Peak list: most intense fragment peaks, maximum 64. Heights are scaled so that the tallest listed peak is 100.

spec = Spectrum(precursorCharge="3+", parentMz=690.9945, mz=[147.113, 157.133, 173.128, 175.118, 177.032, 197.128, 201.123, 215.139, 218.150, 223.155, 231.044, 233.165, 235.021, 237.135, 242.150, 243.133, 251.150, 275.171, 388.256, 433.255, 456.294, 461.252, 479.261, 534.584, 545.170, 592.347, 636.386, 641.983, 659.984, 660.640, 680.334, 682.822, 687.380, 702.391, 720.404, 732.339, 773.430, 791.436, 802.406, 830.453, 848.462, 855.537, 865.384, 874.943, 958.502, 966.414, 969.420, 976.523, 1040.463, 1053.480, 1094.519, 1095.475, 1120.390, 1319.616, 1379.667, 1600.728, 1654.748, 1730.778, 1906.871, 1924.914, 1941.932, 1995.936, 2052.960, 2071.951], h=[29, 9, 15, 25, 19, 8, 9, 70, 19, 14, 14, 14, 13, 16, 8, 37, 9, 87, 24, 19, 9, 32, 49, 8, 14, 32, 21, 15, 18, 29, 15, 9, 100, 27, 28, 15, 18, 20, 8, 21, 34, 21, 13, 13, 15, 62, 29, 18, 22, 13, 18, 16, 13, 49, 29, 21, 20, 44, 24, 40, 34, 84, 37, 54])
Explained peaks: 147.113 y1 +K, 218.150 y2 +A, 275.171 y3 +G, 388.256 y4 +I, 687.380 y7 +GNQ, 865.384 y14²⁺, 1941.932 y16 +IV, 243.133 b2 +EI, 479.261 b4 +VH, 592.347 b5 +I, 720.404 b6 +Q, 791.436 b7 +A, 848.462 b8 +G, 976.523 b9 +Q, 201.123 y2-NH3, 1924.914 y16-NH3, 461.252 b4-H2O, 702.391 b6-H2O, 773.430 b7-H2O, 830.453 b8-H2O, 958.502 b9-H2O, 1906.871 b16-H2O, 215.139 a2, 223.155 HI-CO internal, 237.135 VH internal, 242.150 IQ internal, 251.150 HI internal
Peptide: EIVHIQAGQC[Glutathione]GNQIGAK - weak; EIVHLQAGQC[Glutathione]GNQIGAK - weak
Precursor neutral mass: 2069.962 Da

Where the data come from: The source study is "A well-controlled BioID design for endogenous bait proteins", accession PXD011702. Source organism: Homo sapiens. Sample conditions: strain: HCT116; material: cells; treatment: doxorubicin and biotin; dose: doxorubicin 1 µM; biotin 50 µM; time: 24 h; medium: McCoy's 5A with dialyzed FBS; extract: streptavidin enrichment of biotinylated proteins. Enzyme: trypsin. Instrument = Q Exactive. The software merged each recognised isotope cluster into one peak at charge 1.